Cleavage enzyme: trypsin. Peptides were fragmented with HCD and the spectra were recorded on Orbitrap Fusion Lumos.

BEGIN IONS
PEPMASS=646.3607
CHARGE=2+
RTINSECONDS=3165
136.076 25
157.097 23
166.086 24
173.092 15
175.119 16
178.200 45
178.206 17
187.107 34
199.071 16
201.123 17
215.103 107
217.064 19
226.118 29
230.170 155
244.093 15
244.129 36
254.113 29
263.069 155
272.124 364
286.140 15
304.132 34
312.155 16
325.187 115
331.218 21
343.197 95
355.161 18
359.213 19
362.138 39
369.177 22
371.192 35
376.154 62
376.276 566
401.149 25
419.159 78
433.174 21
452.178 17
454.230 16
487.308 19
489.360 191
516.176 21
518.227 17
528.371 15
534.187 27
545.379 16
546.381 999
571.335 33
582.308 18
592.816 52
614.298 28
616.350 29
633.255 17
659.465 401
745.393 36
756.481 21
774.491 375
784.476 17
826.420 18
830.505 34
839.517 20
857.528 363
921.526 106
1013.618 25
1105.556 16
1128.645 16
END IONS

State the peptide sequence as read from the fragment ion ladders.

Precursor record: m/z 646.3607 | charge 2+ | neutral mass 1290.707 Da.

y-ion series, C-terminus onward, starting at 19.018 (water plus a proton):
y1 376.276: +357.258 = K(+229.16)
y2 489.360: +113.084 = L/I
y3 546.381: +57.021 = G
y4 659.465: +113.084 = L/I
y5 774.491: +115.026 = D
y6 921.526: +147.035 = M(+15.99)
What remains between the final y ion and the whole peptide (MH+)? 370.19 = residues left unassigned

b ladder, starting at 1.007 for a proton, read from the N-terminus:
b2 215.103: +214.096 = tentatively D + V, order unknown
b3 272.124: +57.021 = G
b4 371.192: +99.068 = V
b5 518.227: +147.035 = M(+15.99)
b6 633.255: +115.028 = D

That gives <214.096>GVM(ox)DLGLK(tmt); these steps do not settle the rest. Leu and Ile weigh the same, so both are written L.

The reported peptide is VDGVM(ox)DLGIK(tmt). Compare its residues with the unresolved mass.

VD accounts for the 214.096 gap (calc. 214.095).
The whole peptide comes to 1290.706 Da, against 1290.707 measured.

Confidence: firm, 99%
Ion assignments: 376.276 = y1 | 489.360 = y2 | 546.381 = y3 | 659.465 = y4 | 774.491 = y5 | 921.526 = y6 | 215.103 = b2 | 272.124 = b3 | 371.192 = b4 | 518.227 = b5 | 633.255 = b6 | 528.371 = y3-18 | 756.481 = y5-18 | 857.528 = y6-64 | 1013.618 = y8-64 | 1128.645 = y9-64 | 254.113 = b3-18 | 454.230 = b5-64 | 187.107 = a2 | 244.129 = a3 | 343.197 = a4 | 157.097 = int(GV) | 263.069 = int(M(ox)D) | 286.140 = int(DLG) | 304.132 = int(GVM(ox)) | 362.138 = int(VM(ox)D) | 376.154 = int(M(ox)DL) | 419.159 = int(DGVM(ox)) | 433.174 = int(M(ox)DLG) | 230.170 = tag ion